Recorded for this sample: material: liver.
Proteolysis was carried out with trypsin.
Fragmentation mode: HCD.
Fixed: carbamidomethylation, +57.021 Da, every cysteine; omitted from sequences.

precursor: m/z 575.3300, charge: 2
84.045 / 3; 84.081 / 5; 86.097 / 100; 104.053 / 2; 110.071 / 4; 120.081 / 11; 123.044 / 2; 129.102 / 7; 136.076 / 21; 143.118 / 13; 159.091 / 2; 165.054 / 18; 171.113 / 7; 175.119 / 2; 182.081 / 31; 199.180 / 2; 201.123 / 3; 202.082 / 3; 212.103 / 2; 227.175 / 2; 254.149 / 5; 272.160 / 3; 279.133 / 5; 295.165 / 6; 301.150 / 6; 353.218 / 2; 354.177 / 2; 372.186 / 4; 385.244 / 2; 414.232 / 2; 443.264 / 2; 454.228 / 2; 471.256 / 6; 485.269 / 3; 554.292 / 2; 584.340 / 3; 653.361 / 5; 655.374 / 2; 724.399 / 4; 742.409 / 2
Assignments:
ion	m/z
y1	182.081
y2	295.165
b2	171.113
b4	372.186
b5	471.256
b6	584.340
b7	655.374
b8	742.409
b4-H2O	354.177
b5-NH3	454.228
b8-H2O	724.399
a2	143.118
a5	443.264
LI-CO internal	199.180
SL internal	201.123
SN internal	202.082
LI internal	227.175
IAS-H2O internal	254.149
IAS internal	272.160
VSN internal	301.150
IASL internal	385.244
SNVI internal	414.232
imm(L/I)	86.097
imm(Y)	136.076
First choice: AVSNVIASLIY (almost certain, 99%)
Chemical formula: C53H88N12O16 | Precursor error: +1.1 ppm | Backbone bonds with an ion: 8 of 10 | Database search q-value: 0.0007 | Neutral mass: 1148.645 Da | Specificity: one end was not made by the enzyme